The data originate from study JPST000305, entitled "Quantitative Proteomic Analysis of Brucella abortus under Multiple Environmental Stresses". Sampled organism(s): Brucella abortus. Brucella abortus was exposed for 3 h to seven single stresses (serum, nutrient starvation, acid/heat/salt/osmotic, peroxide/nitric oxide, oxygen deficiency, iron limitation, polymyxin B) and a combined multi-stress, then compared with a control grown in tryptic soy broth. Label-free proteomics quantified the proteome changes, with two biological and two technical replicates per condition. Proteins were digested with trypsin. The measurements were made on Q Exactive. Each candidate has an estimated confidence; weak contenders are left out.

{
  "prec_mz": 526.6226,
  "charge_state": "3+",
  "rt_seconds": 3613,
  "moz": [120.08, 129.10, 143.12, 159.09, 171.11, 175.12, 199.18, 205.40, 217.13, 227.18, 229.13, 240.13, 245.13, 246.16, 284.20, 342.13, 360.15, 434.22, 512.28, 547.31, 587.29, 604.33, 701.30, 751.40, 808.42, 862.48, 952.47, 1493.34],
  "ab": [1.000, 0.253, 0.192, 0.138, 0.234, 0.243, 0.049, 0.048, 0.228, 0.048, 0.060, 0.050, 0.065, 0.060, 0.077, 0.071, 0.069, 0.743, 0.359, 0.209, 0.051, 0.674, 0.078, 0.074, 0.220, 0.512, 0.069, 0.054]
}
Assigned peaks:
120.08  Imm-F
143.12  a2
171.11  b2
175.12  y1
199.18  int. II-CO
227.18  int. II
229.13  y2-NH3
246.16  y2
284.20  b3
434.22  y4
547.31  y5
587.29  y6-NH3
604.33  y6
751.40  y7
808.42  y8
952.47  y10
Candidate: VAIITGAGSGFGLGMAR, secure
Modified residues: none | Molecular formula: C69H116N20O20S | Monoisotopic mass: 1576.8395 Da | Bond coverage: 10 of 16 | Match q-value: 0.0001 | From protein: Oxidoreductase, short-chain dehydrogenase/reductase family (BruAb2_0455, Q578Q6)